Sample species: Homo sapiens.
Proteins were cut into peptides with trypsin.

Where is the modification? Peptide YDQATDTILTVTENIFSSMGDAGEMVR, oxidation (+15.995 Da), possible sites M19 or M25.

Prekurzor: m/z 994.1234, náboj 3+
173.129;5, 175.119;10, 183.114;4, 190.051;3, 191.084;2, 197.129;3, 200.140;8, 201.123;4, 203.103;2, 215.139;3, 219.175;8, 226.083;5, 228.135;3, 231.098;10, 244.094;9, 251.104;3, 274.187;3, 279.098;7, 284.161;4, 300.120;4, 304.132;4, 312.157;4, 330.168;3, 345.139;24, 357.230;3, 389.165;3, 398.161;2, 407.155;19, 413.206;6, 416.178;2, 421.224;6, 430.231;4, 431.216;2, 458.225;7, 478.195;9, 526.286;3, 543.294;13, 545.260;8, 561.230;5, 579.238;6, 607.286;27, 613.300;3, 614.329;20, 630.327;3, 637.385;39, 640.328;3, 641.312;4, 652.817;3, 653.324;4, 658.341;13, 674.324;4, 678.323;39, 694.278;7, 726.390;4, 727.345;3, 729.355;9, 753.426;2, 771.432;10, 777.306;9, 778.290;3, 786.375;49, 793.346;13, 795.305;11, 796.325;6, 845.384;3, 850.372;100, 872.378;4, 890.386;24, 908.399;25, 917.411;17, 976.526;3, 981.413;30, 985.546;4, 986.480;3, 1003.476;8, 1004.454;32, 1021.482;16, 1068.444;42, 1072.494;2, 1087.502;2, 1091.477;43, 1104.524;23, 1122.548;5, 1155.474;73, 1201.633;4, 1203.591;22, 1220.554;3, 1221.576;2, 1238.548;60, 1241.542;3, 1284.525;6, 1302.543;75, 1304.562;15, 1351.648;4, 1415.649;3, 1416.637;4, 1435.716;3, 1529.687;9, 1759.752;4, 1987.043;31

site: M25 | peptide: YDQATDTILTVTENIFSSMGDAGEM[Oxidation]VR. Take y5+ at 607.286, y6+ at 678.323 and y8+ at 850.372: this evidence fits M25 and not M19.

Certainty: very strong, 99%
Annotated peaks:
- y1+, 175.119
- y2+, 274.187
- y3+, 421.224
- y5+, 607.286
- y6+, 678.323
- y7+, 793.346
- y8+, 850.372
- y9+, 981.413
- y10+, 1068.444
- y11+, 1155.474
- y12+, 1302.543
- y13+, 1415.649
- y14+, 1529.687
- y16+, 1759.752
- y25++, 1351.648
- b2+, 279.098
- b3+, 407.155
- b4+, 478.195
- b5+, 579.238
- b6+, 694.278
- b7+, 795.305
- b8+, 908.399
- b9+, 1021.482
- b10+, 1122.548
- b11+, 1221.576
- y6-CH4SO+, 614.329
- y7-CH4SO+, 729.355
- y8-CH4SO+, 786.375
- y9-CH4SO+, 917.411
- y11-CH4SO+, 1091.477
- y12-CH4SO+, 1238.548
- y12-H2O+, 1284.525
- b5-H2O+, 561.230
- b7-H2O+, 777.306
- b7-NH3+, 778.290
- b8-H2O+, 890.386
- b9-H2O+, 1003.476
- b9-NH3+, 1004.454
- b10-H2O+, 1104.524
- b11-H2O+, 1203.591
- a2+, 251.104
- internal TV-CO, 173.129
- internal TV-H2O, 183.114
- internal TI-H2O, 197.129
- internal NI-CO, 200.140
- internal TV, 201.123
- internal TE-CO, 203.103
- internal TI, 215.139
- internal NI, 228.135
- internal TE, 231.098
- internal DQ, 244.094
- internal DTI-H2O, 312.157
- internal DTI, 330.168
- internal TEN, 345.139
- internal ATDT, 389.165
- internal DQAT, 416.178
- internal TDTI, 431.216
- internal TENI, 458.225